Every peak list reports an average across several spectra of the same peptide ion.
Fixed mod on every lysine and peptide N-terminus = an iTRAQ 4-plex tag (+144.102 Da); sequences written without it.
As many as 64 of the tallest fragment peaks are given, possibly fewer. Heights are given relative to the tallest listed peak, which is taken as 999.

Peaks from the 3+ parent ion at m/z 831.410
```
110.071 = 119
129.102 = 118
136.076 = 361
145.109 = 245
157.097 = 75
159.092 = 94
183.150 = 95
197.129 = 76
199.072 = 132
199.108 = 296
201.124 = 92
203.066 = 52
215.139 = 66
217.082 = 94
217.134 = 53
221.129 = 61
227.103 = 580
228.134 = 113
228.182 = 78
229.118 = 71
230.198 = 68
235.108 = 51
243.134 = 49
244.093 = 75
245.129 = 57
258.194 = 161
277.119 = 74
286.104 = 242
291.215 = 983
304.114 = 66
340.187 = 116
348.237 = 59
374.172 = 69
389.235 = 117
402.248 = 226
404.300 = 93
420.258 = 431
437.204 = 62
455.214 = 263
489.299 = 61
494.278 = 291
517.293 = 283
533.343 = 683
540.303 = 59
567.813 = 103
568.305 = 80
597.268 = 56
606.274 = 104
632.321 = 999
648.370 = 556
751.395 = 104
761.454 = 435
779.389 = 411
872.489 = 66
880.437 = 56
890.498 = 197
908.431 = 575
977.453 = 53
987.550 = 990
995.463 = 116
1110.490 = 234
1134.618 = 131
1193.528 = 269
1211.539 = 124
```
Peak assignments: 291.215 y1 +K | 420.258 y2 +E | 533.343 y3 +L | 648.370 y4 +D | 761.454 y5 +I | 890.498 y6 +E | 987.550 y7 +P | 494.278 y7^2 | 1134.618 y8 +F | 567.813 y8^2 | 258.194 b1 +I | 389.235 b2 +M | 517.293 b3 +Q | 632.321 b4 +D | 779.389 b5 +F | 908.431 b6 +E | 995.463 b7 +S | 1110.490 b8 +D | 1211.539 b9 +T | 402.248 y2-H2O | 872.489 y6-H2O | 977.453 b7-H2O | 1193.528 b9-H2O | 230.198 a1 | 489.299 a3 | 751.395 a5 | 880.437 a6 | 199.072 internal ES-H2O | 199.108 internal PE-CO | 201.124 internal ID-CO | 203.066 internal SD | 215.139 internal EI-CO | 217.082 internal ES | 217.134 internal FP-CO | 227.103 internal PE | 229.118 internal ID | 243.134 internal EI | 244.093 internal QD | 245.129 internal FP | 277.119 internal FE | 286.104 internal SDT-H2O | 304.114 internal SDT | 340.187 internal PEI | 374.172 internal FPE | 455.214 internal PEID | 568.305 internal PEIDL | 145.109 whole tag
Leading candidate: IMQDFESDTFFPEIDLEK
Match confidence: confident
Modified residues: only the fixed ones
Elemental formula: C108[13C]6H170N22[15N]2O36S
Calculated monoisotopic mass: 2491.2072 Da
Backbone bonds with an ion: 17 of 17

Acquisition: Sample organism: Plasmodium falciparum. For these spectra the fragmentation method was HCD.